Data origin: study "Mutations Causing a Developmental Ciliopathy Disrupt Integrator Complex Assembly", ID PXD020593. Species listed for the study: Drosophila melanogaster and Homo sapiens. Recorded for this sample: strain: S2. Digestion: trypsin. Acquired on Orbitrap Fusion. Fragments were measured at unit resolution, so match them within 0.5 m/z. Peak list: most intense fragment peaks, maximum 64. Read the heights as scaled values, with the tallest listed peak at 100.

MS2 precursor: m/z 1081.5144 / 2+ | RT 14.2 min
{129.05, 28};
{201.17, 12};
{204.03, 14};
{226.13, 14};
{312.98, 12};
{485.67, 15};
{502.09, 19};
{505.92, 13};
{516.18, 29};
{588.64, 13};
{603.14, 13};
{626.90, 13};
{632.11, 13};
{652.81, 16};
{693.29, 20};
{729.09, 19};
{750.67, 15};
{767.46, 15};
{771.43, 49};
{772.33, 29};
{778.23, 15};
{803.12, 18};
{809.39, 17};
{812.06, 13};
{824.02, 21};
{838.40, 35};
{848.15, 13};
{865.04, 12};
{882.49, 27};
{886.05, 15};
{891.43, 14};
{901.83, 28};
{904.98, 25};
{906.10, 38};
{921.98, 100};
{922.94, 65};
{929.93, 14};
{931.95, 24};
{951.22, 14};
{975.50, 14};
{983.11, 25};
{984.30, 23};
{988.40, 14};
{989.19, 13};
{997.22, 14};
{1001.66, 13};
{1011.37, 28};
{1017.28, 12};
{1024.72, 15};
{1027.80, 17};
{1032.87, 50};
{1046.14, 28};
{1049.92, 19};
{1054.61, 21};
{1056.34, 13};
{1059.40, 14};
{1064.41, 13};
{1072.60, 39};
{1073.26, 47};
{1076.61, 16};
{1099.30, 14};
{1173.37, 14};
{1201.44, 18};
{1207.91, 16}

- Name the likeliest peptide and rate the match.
  IEGTDHNAIISEHNDLGNGR
How sure: 99%

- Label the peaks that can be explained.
  precursor-H2O++	1072.60
b8	838.40
b5 or y5	516.18
y9	1011.37
y8	882.49
y17++	931.95
y15++ or b15++	824.02
b7	767.46
b9	951.22
b10	1064.41

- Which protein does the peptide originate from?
  F-actin-capping protein subunit alpha (cpa, Q9W2N0, Drosophila melanogaster), residues 65 to 84.

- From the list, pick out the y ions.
  y8, y9 and y17.

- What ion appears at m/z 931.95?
  The peak at m/z 931.95 belongs to y17++, i.e. the last 17 residues (TDHNAIISEHNDLGNGR), charge 2+.